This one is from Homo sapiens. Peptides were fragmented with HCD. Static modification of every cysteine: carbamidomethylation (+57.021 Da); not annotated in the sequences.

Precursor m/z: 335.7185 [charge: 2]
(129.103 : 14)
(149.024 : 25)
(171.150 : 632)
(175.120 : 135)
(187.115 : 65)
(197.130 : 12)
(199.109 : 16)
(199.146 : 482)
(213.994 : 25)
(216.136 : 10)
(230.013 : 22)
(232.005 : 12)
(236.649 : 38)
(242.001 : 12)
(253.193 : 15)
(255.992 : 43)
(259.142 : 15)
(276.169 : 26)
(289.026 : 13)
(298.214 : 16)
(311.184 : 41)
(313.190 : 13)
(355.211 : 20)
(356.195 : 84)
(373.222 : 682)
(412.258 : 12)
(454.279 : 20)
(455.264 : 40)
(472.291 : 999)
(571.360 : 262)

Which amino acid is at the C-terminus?
R = arginine.

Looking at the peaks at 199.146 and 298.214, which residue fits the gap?
The spacing of 99.068 matches valine (V), whose residue mass is 99.068.

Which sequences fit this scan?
{"VVVPTR": "99%"}

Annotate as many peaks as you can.
472.291 [y4], 373.222 [y3], 171.150 [a2], 199.146 [b2], 571.360 [y5], 175.120 [y1], 356.195 [y3-NH3], 455.264 [y4-NH3], 236.649 [y4 2+], 276.169 [y2], 355.211 [y3-H2O], 454.279 [y4-H2O], 298.214 [b3], 199.109 [int(PT)], 259.142 [y2-NH3], 197.130 [int(VP)]

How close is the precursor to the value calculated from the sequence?
The calculated m/z comes out at 335.7160, for an error of +7.6 ppm.

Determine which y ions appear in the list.
y1, y2, y3, y4 and y5.